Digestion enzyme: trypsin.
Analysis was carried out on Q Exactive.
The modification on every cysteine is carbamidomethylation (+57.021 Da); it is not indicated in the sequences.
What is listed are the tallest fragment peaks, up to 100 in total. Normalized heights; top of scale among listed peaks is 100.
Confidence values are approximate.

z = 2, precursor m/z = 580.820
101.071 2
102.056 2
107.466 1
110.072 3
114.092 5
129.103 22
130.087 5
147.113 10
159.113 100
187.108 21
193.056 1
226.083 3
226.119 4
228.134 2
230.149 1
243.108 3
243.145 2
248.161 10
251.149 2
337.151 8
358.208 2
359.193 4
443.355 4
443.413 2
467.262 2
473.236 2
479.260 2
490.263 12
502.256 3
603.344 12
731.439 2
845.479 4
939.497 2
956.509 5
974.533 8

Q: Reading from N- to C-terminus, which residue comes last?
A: Lysine, written K.

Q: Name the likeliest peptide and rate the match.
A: SVENKLNQTK (99%)

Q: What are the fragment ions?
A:
  101.071 imm Q
  102.056 imm E
  129.103 y(1)-H2O
  130.087 y(1)-NH3
  147.113 y(1)
  159.113 a(2)
  187.108 b(2)
  228.134 int LN
  230.149 y(2)-H2O
  243.108 int NQ
  243.145 int NK
  248.161 y(2)
  358.208 y(3)-H2O
  359.193 y(3)-NH3
  473.236 y(4)-NH3
  479.260 y(8)-NH3^2
  490.263 y(4)
  603.344 y(5)
  731.439 y(6)
  845.479 y(7)
  956.509 y(8)-H2O
  974.533 y(8)

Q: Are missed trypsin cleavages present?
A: missed=1; after K5.